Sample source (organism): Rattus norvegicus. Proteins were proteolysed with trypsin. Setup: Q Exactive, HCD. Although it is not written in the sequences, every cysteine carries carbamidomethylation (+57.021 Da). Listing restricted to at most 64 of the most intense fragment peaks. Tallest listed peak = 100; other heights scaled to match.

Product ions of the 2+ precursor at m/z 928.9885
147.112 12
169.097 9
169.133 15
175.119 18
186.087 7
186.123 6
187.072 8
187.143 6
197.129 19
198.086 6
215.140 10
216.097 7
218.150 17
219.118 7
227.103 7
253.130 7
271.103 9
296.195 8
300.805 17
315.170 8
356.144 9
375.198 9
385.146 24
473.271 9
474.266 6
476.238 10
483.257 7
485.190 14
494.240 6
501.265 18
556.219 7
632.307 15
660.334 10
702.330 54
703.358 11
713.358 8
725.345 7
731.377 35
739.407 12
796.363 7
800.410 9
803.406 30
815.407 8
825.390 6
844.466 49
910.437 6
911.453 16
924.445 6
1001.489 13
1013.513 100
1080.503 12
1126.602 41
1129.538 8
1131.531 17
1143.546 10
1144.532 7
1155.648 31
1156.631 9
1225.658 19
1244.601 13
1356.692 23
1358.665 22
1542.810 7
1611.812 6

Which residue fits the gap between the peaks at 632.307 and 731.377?
The gap is 99.070, which matches valine (V), residue mass 99.068.

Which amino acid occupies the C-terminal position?
Lysine, symbol K.

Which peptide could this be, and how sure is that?
KGESVMVLPTLPEEEAK
Confidence: secure, 99%

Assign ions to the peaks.
1013.513: y9 | 702.330: y6 | 844.466: b8 | 1126.602: y10 | 731.377: b7 | 1155.648: b11 | 1356.692: y12 | 1225.658: y11 | 197.129: TL-H2O internal | 501.265: b5 | 218.150: y2 | 632.307: b6 | 485.190: PEEE internal | 147.112: y1 | 215.140: TL internal | 476.238: y4 | 473.271: a5 | 169.097: b2-NH3 | 356.144: PEE internal | 315.170: b3 | 815.407: y7 | 187.072: GE internal | 713.358: b7-H2O | 227.103: PE internal | 483.257: b5-H2O | 1542.810: y14 | 186.123: b2 | 187.143: TL-CO internal

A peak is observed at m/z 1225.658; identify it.
m/z: 1225.658 | Ion: y11 | Description: the last 11 residues (VLPTLPEEEAK), charge 1+

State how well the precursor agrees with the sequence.
Calculated m/z: 928.9873; error: +1.3 ppm.

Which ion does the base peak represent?
Ion y9 is the peak at m/z 1013.513: the last 9 residues (PTLPEEEAK), charge 1+.